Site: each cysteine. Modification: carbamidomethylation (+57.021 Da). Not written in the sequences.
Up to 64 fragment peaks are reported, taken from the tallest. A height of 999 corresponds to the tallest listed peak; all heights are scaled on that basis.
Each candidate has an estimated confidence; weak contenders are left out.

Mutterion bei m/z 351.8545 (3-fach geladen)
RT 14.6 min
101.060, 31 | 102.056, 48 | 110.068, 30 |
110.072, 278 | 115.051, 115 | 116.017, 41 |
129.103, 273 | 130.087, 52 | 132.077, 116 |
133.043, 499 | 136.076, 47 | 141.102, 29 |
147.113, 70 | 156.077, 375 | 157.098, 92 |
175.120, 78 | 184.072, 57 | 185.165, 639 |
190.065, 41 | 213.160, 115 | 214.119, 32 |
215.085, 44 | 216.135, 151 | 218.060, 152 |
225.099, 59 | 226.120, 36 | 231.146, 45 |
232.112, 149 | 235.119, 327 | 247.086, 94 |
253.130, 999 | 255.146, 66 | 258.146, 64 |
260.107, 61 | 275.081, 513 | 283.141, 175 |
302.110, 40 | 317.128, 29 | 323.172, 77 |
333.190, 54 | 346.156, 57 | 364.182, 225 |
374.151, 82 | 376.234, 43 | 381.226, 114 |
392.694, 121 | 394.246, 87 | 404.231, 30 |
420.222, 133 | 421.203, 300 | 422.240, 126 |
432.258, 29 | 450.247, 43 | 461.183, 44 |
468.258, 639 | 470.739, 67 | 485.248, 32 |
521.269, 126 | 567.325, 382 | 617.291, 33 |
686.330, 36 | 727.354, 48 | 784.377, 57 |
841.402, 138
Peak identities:
* 156.08 = y1 +H
* 253.13 = y2 +P
* 381.23 = y3 +K
* 468.26 = y4 +S
* 567.33 = y5 +V
* 727.35 = y6 +C
* 364.18 = y6²⁺
* 784.38 = y7 +G
* 392.69 = y7²⁺
* 841.40 = y8 +G
* 421.20 = y8²⁺
* 470.74 = y9²⁺ +V
* 213.16 = b2 +IV
* 235.12 = y2-H2O
* 450.25 = y4-H2O
* 226.12 = y4-NH3²⁺
* 185.17 = a2
* 115.05 = internal-GG
* 129.10 = internal-VG-CO
* 157.10 = internal-VG
* 190.07 = internal-GC-CO
* 214.12 = internal-VGG
* 216.14 = internal-SK
* 218.06 = internal-GC
* 232.11 = internal-CV-CO
* 260.11 = internal-CV
* 275.08 = internal-GGC
* 317.13 = internal-GCV
* 374.15 = internal-VGGC
* 110.07 = imm(H)
* 133.04 = imm(C(cam))
Potential peptides:
  IVGGCVSKPH | 99%
PTMs: only the fixed ones
Chemical formula: C45H76N14O13S
Calculated mass: 1052.5437 Da
Matched intensity: 77%
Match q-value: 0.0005
Specificity: one end was not made by the enzyme
Order not shown by the fragments: none

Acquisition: The peptides come from proteins digested with trypsin. Instrument for these spectra: Q Exactive HF-X.